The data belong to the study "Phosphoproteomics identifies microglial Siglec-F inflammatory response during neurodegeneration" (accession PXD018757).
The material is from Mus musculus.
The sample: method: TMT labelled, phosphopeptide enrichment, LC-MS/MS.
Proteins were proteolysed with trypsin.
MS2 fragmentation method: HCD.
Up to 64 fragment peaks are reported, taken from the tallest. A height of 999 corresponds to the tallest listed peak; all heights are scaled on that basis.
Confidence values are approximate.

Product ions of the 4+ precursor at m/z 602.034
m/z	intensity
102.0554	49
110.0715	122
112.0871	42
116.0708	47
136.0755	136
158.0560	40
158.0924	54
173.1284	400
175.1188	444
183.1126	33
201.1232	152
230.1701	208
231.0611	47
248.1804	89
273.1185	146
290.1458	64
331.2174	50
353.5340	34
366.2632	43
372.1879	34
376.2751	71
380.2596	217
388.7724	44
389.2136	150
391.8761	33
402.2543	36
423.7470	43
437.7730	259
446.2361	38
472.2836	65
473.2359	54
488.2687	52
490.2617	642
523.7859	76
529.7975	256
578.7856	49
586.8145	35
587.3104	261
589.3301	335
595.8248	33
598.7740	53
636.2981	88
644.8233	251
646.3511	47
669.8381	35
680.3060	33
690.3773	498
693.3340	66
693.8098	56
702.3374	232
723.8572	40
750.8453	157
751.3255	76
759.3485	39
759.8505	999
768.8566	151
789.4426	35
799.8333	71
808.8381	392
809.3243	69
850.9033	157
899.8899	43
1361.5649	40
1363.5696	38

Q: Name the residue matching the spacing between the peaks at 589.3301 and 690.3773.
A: Taking the difference yields 101.0472, in agreement with threonine (T), residue mass 101.0477.

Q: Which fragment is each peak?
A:
175.1188,y1 +R
290.1458,y2 +D
389.2136,y3 +V
490.2617,y4 +T
589.3301,y5 +V
690.3773,y6 +T
789.4426,y7 +V
331.2174,b1 +(+229.16)-T
402.2543,b2 +A
380.2596,b3^2 +K(+229.16)
437.7730,b4^2 +D
578.7856,b6^2 +S(+79.97)D
636.2981,b7^2 +D
693.8098,b8^2 +D
751.3255,b9^2 +D
808.8381,b10^2 +D
158.0924,y1-NH3
273.1185,y2-NH3
372.1879,y3-NH3
473.2359,y4-NH3
472.2836,b5-H3PO4^2
529.7975,b6-H3PO4^2
587.3104,b7-H3PO4^2
644.8233,b8-H3PO4^2
702.3374,b9-H3PO4^2
759.8505,b10-H3PO4^2
799.8333,b10-H2O^2
899.8899,b12-H2O^2
173.1284,VT-CO internal
183.1126,VT-H2O internal
201.1232,VT internal
231.0611,DD internal
112.0871,imm R-NH3
230.1701,cleaved tag

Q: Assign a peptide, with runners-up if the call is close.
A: {"(+229.16)-TAK(+229.16)DS(+79.97)DDDDDVTVTVDR": "99%"}

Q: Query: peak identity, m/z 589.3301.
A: m/z 589.3301 corresponds to y5, i.e. the last 5 residues (VTVDR), charge 1+.

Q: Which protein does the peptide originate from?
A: Syntaxin-1A (Stx1a, O35526), residues 10 to 26.